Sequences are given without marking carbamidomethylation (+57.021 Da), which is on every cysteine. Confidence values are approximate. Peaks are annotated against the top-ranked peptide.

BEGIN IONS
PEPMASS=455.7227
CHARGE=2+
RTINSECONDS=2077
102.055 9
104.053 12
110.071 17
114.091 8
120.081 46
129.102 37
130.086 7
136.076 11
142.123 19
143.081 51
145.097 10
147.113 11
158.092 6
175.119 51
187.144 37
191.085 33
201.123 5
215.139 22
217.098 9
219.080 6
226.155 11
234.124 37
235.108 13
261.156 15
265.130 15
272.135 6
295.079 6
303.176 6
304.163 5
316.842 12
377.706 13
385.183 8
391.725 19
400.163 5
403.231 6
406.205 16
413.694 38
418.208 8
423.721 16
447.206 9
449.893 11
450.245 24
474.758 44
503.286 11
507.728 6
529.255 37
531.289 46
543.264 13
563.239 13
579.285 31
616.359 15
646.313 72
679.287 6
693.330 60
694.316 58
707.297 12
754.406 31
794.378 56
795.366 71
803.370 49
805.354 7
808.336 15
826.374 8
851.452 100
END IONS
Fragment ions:
147.113	y1
261.156	y2
503.286	y4
295.079	b2
129.102	y1-H2O
130.086	y1-NH3
423.721	parent-CH4SO^2
447.206	parent-NH3^2
102.055	immonium E
104.053	immonium M
Sequence: M(+15.99)M(+15.99)LEINK - 90%
Modified residues: oxidation on M1 and oxidation on M2
Molecular formula: C37H67N9O13S2
Calculated monoisotopic mass: 909.4300 Da
Error: +1.0 ppm
Explained intensity: 9%
Cleavages seen: 4 of 6
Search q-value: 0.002
Protein match: Dynein heavy chain at 62B (Dhc62B, Q7KVA7)
Residues: 2563-2569
Residues the ladder does not order: E4-I5

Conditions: The biological source of the sample is Drosophila melanogaster. Proteins were cut into peptides with trypsin. For these measurements the instrument was Q Exactive.